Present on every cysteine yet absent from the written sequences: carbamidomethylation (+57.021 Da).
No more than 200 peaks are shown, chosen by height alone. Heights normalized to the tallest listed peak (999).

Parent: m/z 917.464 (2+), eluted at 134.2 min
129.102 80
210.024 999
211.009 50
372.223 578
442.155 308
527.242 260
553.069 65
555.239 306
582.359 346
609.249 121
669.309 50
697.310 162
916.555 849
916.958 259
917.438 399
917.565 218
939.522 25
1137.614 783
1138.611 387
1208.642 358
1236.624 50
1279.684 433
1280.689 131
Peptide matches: {"PDDNIAAPTEEVPIPGAK": "fairly confident"}
Mods: none
Bonds covered: 6 of 17
From protein: RNA polymerase sigma factor RpoD (rpoD, Q88QU7)
Residues: 170-187
Species: Pseudomonas putida
Precursor neutral mass: 1832.913 Da
Residues whose order the peaks leave open: P1-N4, P8-V12, P13-I14, P15-K18
Explained peaks:
y(1)-18: 129.102
y(4): 372.223
b(4): 442.155
a(5): 527.242
b(5): 555.239
y(6): 582.359
b(6)-17: 609.249
b(7): 697.310
y(11): 1137.614
y(11)+i: 1138.611
y(12): 1208.642
y(13): 1279.684
y(13)+i: 1280.689

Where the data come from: Source species: Pseudomonas putida KT2440. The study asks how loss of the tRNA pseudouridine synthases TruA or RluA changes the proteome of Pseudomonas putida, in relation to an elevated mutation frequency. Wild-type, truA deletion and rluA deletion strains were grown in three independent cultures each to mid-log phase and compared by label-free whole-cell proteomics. Experimental condition: strain: PaW85 (KT2440 isogenic); material: whole cells; genotype: wild type; medium: M9 glucose + casamino acids; time: mid-log phase. Digestion protease: trypsin. The experiment used LTQ Orbitrap XL as its mass spectrometer.